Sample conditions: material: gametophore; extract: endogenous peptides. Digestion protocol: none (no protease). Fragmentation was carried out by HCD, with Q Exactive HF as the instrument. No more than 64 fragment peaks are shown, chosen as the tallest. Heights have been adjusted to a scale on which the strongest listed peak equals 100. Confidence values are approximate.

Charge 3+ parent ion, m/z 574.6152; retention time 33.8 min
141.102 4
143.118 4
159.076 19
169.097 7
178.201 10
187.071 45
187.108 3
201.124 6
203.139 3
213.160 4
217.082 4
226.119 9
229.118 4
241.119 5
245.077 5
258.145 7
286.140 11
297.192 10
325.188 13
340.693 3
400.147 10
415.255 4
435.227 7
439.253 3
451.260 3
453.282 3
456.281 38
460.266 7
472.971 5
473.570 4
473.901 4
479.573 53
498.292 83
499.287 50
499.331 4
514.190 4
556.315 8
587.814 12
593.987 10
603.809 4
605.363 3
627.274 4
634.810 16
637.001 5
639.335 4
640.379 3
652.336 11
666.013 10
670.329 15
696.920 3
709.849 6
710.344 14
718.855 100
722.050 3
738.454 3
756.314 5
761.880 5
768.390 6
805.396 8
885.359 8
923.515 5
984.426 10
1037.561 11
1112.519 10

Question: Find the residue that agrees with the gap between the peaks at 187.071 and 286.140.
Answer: The separation is 99.069, consistent with valine (V) at residue mass 99.068.

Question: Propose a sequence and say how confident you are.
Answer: DAVPAGVKVEELNHED
Assignment confidence: 0.99

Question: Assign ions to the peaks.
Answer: [(718.855, "y13^2+"), (479.573, "y13^3+"), (187.071, "b2"), (456.281, "int. VKVE"), (159.076, "a2"), (634.810, "y11^2+"), (670.329, "y12^2+"), (710.344, "y13-NH3^2+"), (325.188, "int. VPAG"), (286.140, "b3"), (984.426, "y8"), (1112.519, "y9"), (400.147, "y3"), (226.119, "int. PAG"), (885.359, "y7"), (258.145, "a3"), (768.390, "y14^2+"), (709.849, "y13-H2O^2+"), (756.314, "y6"), (245.077, "y2-H2O"), (514.190, "y4"), (627.274, "y5"), (453.282, "int. PAGVK")]